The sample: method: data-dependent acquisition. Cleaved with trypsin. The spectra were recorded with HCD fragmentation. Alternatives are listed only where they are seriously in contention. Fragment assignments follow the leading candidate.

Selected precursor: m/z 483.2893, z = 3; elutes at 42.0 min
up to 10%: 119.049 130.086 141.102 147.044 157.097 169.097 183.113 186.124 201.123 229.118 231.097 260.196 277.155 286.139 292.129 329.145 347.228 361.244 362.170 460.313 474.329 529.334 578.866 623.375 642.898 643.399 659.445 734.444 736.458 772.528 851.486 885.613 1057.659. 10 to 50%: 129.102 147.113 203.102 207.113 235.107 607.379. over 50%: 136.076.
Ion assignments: y1 (147.113), y2 (260.196), y3 (361.244), y4 (474.329), y5 (659.445), y6 (772.528), y7 (885.613), y9 (1057.659), y9^2 (529.334), y10^2 (578.866), y11^2 (607.379), y12^2 (642.898), b2 (235.107), b3 (292.129), y1-H2O (129.102), y1-NH3 (130.086), a2 (207.113), GV internal (157.097), DI-CO internal (201.123), DI internal (229.118), GDI internal (286.139), GVGD internal (329.145), imm Y (136.076), y12^2 iso1 (643.399)
Matches: {"YAGVGDIIK[+57.0215]ITIK": "90%"}
PTMs: carbamidomethylation on K9; Theoretical neutral mass: 1446.8446 Da; Cleavages seen: 11 of 12; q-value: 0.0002